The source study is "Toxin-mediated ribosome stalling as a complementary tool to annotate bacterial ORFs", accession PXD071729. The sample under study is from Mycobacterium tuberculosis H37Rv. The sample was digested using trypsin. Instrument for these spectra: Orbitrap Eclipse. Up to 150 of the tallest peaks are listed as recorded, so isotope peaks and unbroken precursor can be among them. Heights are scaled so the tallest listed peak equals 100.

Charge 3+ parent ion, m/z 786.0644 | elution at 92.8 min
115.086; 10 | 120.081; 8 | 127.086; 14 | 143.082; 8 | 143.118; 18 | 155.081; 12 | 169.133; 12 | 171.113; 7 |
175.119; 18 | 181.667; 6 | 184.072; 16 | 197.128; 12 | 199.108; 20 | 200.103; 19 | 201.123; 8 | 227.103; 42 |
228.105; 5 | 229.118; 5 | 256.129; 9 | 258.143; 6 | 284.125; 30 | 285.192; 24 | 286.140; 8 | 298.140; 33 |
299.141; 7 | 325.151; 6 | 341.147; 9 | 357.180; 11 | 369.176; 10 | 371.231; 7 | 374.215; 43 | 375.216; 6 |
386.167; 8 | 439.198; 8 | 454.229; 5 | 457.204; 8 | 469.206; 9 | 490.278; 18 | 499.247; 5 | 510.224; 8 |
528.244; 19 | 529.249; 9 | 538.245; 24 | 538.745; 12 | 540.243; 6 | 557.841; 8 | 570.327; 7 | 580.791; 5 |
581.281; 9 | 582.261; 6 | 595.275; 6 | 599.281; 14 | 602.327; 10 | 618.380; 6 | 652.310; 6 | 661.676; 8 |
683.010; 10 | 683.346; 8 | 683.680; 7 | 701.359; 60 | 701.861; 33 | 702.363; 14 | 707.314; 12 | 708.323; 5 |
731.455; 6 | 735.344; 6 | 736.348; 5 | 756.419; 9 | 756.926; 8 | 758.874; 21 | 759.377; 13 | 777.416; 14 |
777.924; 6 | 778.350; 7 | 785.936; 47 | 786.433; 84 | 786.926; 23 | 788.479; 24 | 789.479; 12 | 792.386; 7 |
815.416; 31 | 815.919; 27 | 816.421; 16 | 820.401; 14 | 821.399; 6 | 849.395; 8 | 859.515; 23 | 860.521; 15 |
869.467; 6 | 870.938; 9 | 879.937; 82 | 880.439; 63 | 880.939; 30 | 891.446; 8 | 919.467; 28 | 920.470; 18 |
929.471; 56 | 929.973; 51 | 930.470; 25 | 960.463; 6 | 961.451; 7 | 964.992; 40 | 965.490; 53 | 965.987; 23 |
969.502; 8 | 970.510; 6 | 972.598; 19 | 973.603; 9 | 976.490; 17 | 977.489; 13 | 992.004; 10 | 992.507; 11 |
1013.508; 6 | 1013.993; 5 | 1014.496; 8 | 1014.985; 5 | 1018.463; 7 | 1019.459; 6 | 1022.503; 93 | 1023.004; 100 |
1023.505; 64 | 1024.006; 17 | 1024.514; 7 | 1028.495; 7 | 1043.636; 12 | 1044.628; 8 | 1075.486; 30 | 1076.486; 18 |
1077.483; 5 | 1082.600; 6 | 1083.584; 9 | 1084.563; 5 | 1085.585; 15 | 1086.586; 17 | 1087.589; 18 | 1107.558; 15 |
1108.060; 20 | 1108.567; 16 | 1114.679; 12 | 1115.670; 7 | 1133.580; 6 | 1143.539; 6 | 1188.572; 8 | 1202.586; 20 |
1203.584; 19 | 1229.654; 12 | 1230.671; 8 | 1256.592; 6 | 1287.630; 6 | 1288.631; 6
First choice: AAGIDAVELDGLAATDRDLDAGAR
Match confidence: 99%
Other possibilities: none
Mods: none
Share of listed intensity explained: 46%
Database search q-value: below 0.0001
Taxon: Mycobacterium tuberculosis
Assigned peaks:
a2	115.086
b2	143.082
y1	175.119
b3	200.103
int. GID	286.140
int. AGID	357.180
y4	374.215
y4 M+1	375.216
b6	499.247
y11(2+)	580.791
y6	602.327
y14(2+)	701.359
y14(2+) M+1	701.861
y14(2+) M+2	702.363
y15(2+)	758.874
y15(2+) M+1	759.377
y16(2+)	815.416
y16(2+) M+1	815.919
y16(2+) M+2	816.421
y17-H2O(2+)	870.938
y17(2+)	879.937
y17(2+) M+1	880.439
y17(2+) M+2	880.939
y18(2+)	929.471
y18(2+) M+1	929.973
y18(2+) M+2	930.470
y19(2+)	964.992
y19(2+) M+1	965.490
y19(2+) M+2	965.987
y20-H2O(2+)	1013.508
y20-NH3(2+)	1013.993
y20-NH3(2+) M+1	1014.496
y20(2+)	1022.503
y20(2+) M+1	1023.004
y20(2+) M+2	1023.505
y20(2+) M+3	1024.006
y22(2+)	1107.558
y22(2+) M+1	1108.060
y22(2+) M+2	1108.567
y11-NH3	1143.539